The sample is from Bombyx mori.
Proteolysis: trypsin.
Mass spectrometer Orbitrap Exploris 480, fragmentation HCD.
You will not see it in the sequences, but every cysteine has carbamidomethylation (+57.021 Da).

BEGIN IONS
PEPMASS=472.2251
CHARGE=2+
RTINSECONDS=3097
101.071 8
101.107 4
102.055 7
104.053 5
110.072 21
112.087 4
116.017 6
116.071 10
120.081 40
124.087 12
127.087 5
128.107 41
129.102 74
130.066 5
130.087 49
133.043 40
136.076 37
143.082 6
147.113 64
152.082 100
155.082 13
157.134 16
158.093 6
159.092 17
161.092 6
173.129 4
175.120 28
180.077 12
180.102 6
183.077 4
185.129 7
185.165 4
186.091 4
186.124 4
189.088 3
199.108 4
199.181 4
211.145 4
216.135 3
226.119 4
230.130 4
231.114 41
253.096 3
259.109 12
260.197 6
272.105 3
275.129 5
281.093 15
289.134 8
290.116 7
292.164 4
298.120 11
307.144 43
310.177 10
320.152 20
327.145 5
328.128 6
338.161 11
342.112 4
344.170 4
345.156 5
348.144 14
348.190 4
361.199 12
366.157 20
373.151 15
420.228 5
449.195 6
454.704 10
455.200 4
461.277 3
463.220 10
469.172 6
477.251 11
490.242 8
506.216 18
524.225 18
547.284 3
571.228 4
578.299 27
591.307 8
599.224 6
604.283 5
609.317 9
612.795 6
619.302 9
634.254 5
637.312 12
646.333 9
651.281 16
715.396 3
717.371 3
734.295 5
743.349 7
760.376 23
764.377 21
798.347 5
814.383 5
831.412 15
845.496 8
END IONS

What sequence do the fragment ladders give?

For precursor m/z 472.2251 and charge 2+: neutral mass 942.436 Da.

Start at 19.018 (water plus a proton) and follow the y series from the C-terminus:
y1 147.113: +128.095 = K
y2 307.144: +160.031 = C(+57.02)
y3 420.228: +113.084 = L/I
y4 477.251: +57.023 = G
y5 578.299: +101.048 = T
y6 764.377: +186.078 = W
Step from the last y ion to MH+: 179.07 = H with the terminal +42.01

b ions: N-terminus first, starting mass one proton (1.007):
b1 180.077: +179.070 = H with the terminal +42.01
b2 366.157: +186.080 = W
b4 524.225: +158.068 = possibly A + S, or G + T (order not shown)
b5 637.312: +113.087 = L/I
Subtract the last b ion from the whole peptide (MH+, less water): 288.12 = possibly C(+57.02) + K (order not shown)

The spectrum matches [+42.0106]-HWTGLCK, whose calculated mass is 942.438 Da. Note that the steps do not separate L from I.

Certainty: probable, 90%
Annotation: immonium K at 101.107 | immonium H at 110.072 | y1-H2O at 129.102 | y1-NH3 at 130.087 | immonium C(cam) at 133.043 | y1 at 147.113 | a1 at 152.082 | immonium W at 159.092 | b1 at 180.077 | y2-H2O at 289.134 | y2-NH3 at 290.116 | y2 at 307.144 | int WTG-H2O at 327.145 | a2 at 338.161 | int WTG at 345.156 | b2-H2O at 348.144 | b2 at 366.157 | y3 at 420.228 | b3-H2O at 449.195 | prec-H2O^2 at 463.220 | y4 at 477.251 | b4-H2O at 506.216 | b4 at 524.225 | y5 at 578.299 | a5 at 609.317 | b5-H2O at 619.302 | b5 at 637.312 | y6 at 764.377